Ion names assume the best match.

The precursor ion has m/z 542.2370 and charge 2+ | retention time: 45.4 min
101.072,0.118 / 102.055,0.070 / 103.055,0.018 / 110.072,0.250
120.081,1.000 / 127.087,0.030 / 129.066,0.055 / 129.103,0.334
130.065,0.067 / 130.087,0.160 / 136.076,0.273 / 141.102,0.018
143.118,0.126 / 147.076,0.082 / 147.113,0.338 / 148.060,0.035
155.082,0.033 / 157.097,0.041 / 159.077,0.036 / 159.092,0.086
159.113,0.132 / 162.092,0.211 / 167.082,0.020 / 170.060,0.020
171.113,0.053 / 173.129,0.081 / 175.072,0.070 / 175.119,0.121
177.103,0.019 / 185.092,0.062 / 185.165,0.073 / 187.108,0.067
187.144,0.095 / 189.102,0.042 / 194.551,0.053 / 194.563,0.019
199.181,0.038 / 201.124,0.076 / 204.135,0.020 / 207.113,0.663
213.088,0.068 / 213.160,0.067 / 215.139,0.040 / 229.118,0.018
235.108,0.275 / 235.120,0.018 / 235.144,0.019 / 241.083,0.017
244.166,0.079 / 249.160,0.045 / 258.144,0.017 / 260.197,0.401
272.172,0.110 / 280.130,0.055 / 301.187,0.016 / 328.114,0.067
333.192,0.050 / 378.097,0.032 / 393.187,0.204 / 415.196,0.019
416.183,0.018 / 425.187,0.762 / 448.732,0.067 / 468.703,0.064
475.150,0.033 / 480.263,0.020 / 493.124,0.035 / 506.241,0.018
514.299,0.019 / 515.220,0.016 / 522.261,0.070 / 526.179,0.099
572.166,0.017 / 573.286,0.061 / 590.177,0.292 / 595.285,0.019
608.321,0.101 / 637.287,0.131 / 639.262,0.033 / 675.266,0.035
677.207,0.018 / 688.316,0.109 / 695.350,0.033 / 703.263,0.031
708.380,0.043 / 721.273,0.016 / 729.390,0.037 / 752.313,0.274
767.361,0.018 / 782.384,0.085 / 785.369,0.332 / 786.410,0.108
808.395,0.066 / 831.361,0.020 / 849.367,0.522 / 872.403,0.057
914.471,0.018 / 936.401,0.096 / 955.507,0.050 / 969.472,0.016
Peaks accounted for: 147.113 [y1 +K], 260.197 [y2 +L], 522.261 [y4 +M(ox)D], 637.287 [y5 +D], 752.313 [y6 +D], 849.367 [y7 +P], 425.187 [y7²⁺], 936.401 [y8 +S], 468.703 [y8²⁺], 235.108 [b2 +FS], 129.103 [y1-H2O], 130.087 [y1-NH3], 573.286 [y5-CH4SO], 688.316 [y6-CH4SO], 785.369 [y7-CH4SO], 831.361 [y7-H2O], 393.187 [y7-CH4SO²⁺], 416.183 [y7-H2O²⁺], 872.403 [y8-CH4SO], 207.113 [a2], 157.097 [int. SP-CO], 167.082 [int. SP-H2O], 185.092 [int. SP], 201.124 [int. DL-CO], 213.088 [int. PD], 229.118 [int. DL], 328.114 [int. PDD], 378.097 [int. DDM(ox)], 475.150 [int. PDDM(ox)], 493.124 [int. DDM(ox)D], 590.177 [int. PDDM(ox)D], 703.263 [int. PDDM(ox)DL], 120.081 [F immonium]
Candidates:
1. FSPDDM(ox)DLK, secure
PTMs: oxidation on M6
Chemical formula: C46H70N10O18S
Mass error: +0.4 ppm
Share of listed intensity explained: 63%
Bonds covered: 7 of 8
Protein: V-set and immunoglobulin domain-containing protein 10-like (VSIG10L, Q86VR7)
Residues: 163-171
Species: Homo sapiens
Residues whose order the peaks leave open: M6-D7

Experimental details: Sample: Homo sapiens. Sample conditions: material: saliva; clinical group: healthy; fraction: 2. Proteins were proteolysed with trypsin. MS/MS fragmentation: HCD.